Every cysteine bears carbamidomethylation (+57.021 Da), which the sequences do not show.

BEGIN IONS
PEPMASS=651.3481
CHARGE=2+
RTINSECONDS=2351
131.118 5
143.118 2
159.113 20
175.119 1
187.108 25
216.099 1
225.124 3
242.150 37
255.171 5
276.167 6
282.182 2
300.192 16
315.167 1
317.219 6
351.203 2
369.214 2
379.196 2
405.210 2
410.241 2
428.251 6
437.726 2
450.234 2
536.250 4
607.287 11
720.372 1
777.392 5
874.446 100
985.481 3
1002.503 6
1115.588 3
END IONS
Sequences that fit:
* SVLQPGIAMETR [0.99]
Modified residues: none
Calculated mass: 1300.6809 Da
Cleavages seen: 10 of 11
Organism: Homo sapiens
Precursor neutral mass: 1300.682 Da
Order not fixed by the main ion series: S1-V2
Peak labels: 175.12 (y1); 276.17 (y2); 405.21 (y3); 536.25 (y4); 607.29 (y5); 720.37 (y6); 777.39 (y7); 874.45 (y8); 437.73 (y8^2); 1002.50 (y9); 1115.59 (y10); 187.11 (b2); 300.19 (b3); 428.25 (b4); 985.48 (y9-17); 282.18 (b3-18); 410.24 (b4-18); 159.11 (a2); 242.15 (LQ internal)

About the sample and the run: The sample was prepared from Homo sapiens. Spectra were acquired by HCD fragmentation.